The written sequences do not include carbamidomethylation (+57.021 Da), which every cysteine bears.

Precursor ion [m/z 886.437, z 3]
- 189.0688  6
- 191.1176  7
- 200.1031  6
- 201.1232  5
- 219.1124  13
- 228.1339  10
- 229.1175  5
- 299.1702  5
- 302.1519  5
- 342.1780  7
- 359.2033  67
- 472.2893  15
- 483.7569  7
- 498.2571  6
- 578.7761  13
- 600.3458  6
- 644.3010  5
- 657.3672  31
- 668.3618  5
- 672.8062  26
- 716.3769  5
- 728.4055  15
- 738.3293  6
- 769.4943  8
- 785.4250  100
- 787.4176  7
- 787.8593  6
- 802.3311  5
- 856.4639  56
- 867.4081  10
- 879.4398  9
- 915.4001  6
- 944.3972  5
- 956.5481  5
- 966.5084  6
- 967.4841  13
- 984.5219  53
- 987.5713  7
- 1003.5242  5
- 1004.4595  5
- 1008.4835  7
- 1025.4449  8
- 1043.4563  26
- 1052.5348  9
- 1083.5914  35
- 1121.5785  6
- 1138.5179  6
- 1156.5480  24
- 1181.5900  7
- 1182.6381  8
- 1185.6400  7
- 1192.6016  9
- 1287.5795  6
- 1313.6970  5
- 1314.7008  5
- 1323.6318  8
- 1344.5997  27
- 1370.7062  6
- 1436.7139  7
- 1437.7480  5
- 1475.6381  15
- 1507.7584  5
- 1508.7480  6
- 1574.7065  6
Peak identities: int MG (189.0688) | int QA (200.1031) | int IN[Deamidated]-CO (201.1232) | y4-NH3++ (228.1339) | int IN[Deamidated] (229.1175) | int VQA (299.1702) | int IMG (302.1519) | y3-NH3 (342.1780) | y3 (359.2033) | y4 (472.2893) | y10-H2O++ (483.7569) | y5 (600.3458) | y6 (657.3672) | y7 (728.4055) | y8 (785.4250) | y9 (856.4639) | b10 (944.3972) | y10-H2O (966.5084) | y10-NH3 (967.4841) | y10 (984.5219) | b11-H2O (1025.4449) | b11 (1043.4563) | y11 (1083.5914) | b12 (1156.5480) | b13 (1287.5795) | y13 (1313.6970) | y13 13C (1314.7008) | b14 (1344.5997) | y14 (1370.7062) | b15 (1475.6381) | b16 (1574.7065)
Top candidate: AGIN[Deamidated]GSQADEVIMGMVVQAGAGQIPSR
Confidence: 0.80
Other possibilities: AGINGSQ[Deamidated]ADEVIMGMVVQAGAGQIPSR (confidence 0.05)
Precursor neutral mass: 2656.289 Da

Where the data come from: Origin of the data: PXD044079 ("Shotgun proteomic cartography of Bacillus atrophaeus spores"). The biological source of the sample is Bacillus atrophaeus ATCC 9372. Sample conditions: strain: ATCC 9372; material: spores; extract: SDS-PAGE single band, trypsin digest. Proteins were proteolysed with trypsin. Mass spectrometer used: Q Exactive HF.